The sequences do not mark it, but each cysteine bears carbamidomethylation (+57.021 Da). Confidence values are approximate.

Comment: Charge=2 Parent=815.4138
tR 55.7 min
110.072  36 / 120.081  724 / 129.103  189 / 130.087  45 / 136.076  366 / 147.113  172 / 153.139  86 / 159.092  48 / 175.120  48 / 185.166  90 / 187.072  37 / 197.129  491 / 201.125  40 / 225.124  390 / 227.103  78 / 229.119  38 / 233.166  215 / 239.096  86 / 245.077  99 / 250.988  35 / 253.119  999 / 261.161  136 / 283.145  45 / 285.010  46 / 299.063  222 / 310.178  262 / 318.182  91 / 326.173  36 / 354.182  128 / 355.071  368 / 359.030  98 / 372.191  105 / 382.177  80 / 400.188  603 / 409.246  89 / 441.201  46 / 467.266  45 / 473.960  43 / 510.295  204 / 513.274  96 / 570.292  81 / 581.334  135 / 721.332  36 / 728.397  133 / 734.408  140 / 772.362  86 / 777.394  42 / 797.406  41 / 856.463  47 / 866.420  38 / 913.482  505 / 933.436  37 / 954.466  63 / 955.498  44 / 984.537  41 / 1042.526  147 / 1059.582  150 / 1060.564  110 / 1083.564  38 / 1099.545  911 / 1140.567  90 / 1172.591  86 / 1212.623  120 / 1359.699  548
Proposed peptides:
- [Acetyl]-LDFLGEGQFATVYK [secure]
PTMs: acetylation on the N-terminus | Molecular formula: C77H112N16O23 | Precursor mass error: +2.7 ppm | Cleavages seen: 12 of 13 | Residues whose order the peaks leave open: L1-D2
Assigned peaks: [(147.11, "y1"), (310.18, "y2"), (409.25, "y3"), (510.30, "y4"), (581.33, "y5"), (728.40, "y6"), (856.46, "y7"), (913.48, "y8"), (1042.53, "y9"), (1099.55, "y10"), (1212.62, "y11"), (1359.70, "y12"), (129.10, "y1-H2O"), (130.09, "y1-NH3"), (253.12, "b2-H2O"), (400.19, "b3-H2O"), (513.27, "b4-H2O"), (570.29, "b5-H2O"), (187.07, "internal-GE"), (201.13, "internal-TV"), (233.17, "internal-FL-CO"), (261.16, "internal-FL"), (318.18, "internal-FLG"), (120.08, "F immonium"), (136.08, "Y immonium")]

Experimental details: Species sampled: Homo sapiens. Proteins were cut into peptides with trypsin. For these spectra the fragmentation method was HCD.